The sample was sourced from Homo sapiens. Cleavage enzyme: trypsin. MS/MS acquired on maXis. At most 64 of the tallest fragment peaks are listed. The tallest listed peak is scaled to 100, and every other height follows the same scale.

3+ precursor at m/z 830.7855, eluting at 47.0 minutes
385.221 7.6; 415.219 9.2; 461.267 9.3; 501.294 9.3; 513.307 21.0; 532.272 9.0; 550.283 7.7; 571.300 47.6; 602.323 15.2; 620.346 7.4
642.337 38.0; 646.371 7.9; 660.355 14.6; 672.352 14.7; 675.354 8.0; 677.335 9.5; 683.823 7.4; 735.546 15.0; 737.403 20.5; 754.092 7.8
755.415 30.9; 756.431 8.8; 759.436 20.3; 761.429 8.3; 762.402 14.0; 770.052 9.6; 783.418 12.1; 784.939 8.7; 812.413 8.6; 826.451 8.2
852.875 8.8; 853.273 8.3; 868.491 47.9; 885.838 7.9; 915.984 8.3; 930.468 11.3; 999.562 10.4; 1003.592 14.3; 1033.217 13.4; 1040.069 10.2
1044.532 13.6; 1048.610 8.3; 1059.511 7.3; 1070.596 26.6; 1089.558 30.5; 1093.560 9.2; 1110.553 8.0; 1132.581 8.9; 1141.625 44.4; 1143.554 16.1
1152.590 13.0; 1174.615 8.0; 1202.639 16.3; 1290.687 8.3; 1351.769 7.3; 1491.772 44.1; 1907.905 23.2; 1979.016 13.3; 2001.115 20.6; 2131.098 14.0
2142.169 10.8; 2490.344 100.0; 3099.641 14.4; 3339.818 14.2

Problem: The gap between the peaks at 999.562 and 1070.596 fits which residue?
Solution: The interval measures 71.034 and matches alanine (A), residue mass 71.037.

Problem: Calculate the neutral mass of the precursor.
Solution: The expression (m/z − 1.00728) × 3 evaluates to 2489.335 Da.

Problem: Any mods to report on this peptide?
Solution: No, none.

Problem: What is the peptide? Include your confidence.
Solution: {"KVDAVFVGTGDLFAAMLLAWTHK": "90%"}

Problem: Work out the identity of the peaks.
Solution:
868.491	y7
571.300	y4
1141.625	y10
1491.772	b15
642.337	y5
755.415	y6
1089.558	b11
1070.596	y9
513.307	b5
737.403	y6-H2O
759.436	b7
1202.639	b12
2131.098	y20-NH3
999.562	y8
915.984	y17^2
675.354	b13^2
385.221	y3

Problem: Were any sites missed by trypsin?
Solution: Missed cleavage count: 1; located after K1.

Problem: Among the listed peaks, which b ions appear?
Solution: b5, b7, b11, b12, b13 and b15.

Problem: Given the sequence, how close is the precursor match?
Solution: Against the calculated m/z of 830.7786, the error is +8.3 ppm.

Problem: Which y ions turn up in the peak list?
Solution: y3, y4, y5, y6, y7, y8, y9, y10 and y17.